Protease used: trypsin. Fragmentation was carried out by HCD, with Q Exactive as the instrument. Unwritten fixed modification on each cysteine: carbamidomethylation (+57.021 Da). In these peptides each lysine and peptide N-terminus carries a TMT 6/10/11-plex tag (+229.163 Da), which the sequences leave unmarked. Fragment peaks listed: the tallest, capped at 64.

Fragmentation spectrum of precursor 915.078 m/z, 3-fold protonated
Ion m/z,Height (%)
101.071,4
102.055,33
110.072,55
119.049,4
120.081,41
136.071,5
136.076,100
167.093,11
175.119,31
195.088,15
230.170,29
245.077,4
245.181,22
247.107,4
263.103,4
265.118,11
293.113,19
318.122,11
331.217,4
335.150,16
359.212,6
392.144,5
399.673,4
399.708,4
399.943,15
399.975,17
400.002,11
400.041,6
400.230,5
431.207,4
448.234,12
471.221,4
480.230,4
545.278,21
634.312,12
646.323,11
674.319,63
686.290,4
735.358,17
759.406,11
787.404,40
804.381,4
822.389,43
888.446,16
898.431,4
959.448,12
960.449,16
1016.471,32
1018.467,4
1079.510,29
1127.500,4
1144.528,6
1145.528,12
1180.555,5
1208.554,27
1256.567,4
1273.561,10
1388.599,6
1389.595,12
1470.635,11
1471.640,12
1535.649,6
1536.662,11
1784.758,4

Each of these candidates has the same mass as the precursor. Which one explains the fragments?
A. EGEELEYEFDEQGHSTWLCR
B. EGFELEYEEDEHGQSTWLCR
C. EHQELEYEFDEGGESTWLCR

Pick A, EGEELEYEFDEQGHSTWLCR.

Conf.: 99%
Assignments: 175.12 -> y1, 335.15 -> y2, 448.23 -> y3, 634.31 -> y4, 735.36 -> y5, 822.39 -> y6, 959.45 -> y7, 480.23 -> y7(2+), 1016.47 -> y8, 1144.53 -> y9, 1273.56 -> y10, 1388.60 -> y11, 1535.65 -> y12, 359.21 -> b1, 545.28 -> b3, 674.32 -> b4, 787.40 -> b5, 1079.51 -> b7, 1208.55 -> b8, 1470.64 -> b10, 1784.76 -> b13, 318.12 -> y2-NH3, 431.21 -> y3-NH3, 804.38 -> y6-H2O, 471.22 -> y7-H2O(2+), 1127.50 -> y9-NH3, 686.29 -> y11-NH3(2+), 898.43 -> b6-H2O, 331.22 -> a1, 646.32 -> a4, 759.41 -> a5, 1180.56 -> a8, 167.09 -> internal GH-CO, 195.09 -> internal GH, 245.08 -> internal DE, 263.10 -> internal FD, 265.12 -> internal EY-CO, 293.11 -> internal EY, 392.14 -> internal EFD, 101.07 -> Imm-Q, 102.06 -> Imm-E, 110.07 -> Imm-H, 120.08 -> Imm-F, 136.08 -> Imm-Y, 230.17 -> cleaved tag, 1471.64 -> b10 isotope